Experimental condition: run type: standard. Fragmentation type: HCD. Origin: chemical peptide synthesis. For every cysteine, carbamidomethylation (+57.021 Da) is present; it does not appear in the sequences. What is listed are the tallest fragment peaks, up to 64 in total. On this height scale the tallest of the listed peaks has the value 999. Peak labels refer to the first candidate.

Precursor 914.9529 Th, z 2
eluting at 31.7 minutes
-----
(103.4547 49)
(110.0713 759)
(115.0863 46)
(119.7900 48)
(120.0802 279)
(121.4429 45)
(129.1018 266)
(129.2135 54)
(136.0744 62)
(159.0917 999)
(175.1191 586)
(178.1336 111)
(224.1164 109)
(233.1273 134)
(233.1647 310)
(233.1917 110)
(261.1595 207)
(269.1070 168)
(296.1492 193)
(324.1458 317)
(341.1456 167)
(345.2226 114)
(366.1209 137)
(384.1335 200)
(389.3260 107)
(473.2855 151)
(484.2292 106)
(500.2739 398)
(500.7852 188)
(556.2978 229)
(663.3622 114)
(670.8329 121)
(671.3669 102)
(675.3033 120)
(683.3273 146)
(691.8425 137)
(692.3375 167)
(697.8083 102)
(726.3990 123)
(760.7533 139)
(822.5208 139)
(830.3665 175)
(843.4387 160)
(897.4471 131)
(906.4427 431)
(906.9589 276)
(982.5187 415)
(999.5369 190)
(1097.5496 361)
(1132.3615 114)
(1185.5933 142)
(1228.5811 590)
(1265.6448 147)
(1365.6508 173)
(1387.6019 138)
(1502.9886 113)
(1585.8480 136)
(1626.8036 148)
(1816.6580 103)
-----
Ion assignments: y1 at 175.1191; y3 at 345.2226; y4 at 473.2855; y8 at 999.5369; y8++ at 500.2739; y11++ at 691.8425; b2 at 261.1595; b6 at 830.3665; y6-NH3 at 726.3990; y8-NH3 at 982.5187; y9-NH3 at 1097.5496; y10-NH3 at 1228.5811; y11-NH3 at 1365.6508; y11-NH3++ at 683.3273; a2 at 233.1647; prec-NH3++ at 906.4427; internal-HM at 269.1070; internal-WH-CO at 296.1492; internal-WH at 324.1458; internal-HMD at 384.1335; H immonium at 110.0713; F immonium at 120.0802; W immonium at 159.0917
Leading candidate: LFWHMDQQNRQGLR, probable
Modified residues: none | Molecular formula: C80H121N27O21S | Calculated mass: 1827.8951 Da | Precursor neutral mass: 1827.891 Da | Stretches of unproven order: L1-F2, H4-D6, Q7-R10, G12-L13